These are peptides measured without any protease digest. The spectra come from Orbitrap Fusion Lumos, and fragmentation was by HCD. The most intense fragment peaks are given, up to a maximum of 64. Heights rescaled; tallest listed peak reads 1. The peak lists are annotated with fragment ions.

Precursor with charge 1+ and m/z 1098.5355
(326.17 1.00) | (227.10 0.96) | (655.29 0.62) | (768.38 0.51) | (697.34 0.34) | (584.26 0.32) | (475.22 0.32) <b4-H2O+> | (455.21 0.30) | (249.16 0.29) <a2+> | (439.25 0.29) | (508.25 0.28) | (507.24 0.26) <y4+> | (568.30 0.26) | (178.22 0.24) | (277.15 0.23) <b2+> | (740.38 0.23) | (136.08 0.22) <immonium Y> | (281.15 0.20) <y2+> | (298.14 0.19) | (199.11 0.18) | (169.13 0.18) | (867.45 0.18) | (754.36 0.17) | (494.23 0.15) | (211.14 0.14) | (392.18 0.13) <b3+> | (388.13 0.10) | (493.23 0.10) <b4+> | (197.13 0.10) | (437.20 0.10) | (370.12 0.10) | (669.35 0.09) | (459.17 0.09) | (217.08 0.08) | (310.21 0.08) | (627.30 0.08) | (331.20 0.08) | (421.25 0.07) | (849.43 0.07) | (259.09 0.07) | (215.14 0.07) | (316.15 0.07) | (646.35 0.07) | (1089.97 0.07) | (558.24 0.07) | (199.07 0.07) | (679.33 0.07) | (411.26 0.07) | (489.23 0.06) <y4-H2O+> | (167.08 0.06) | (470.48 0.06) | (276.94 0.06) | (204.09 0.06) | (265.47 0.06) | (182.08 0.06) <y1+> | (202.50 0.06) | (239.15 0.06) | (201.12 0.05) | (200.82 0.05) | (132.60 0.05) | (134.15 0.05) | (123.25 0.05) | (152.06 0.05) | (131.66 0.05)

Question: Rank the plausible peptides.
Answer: YLDTVPEVY
Match confidence: 0.99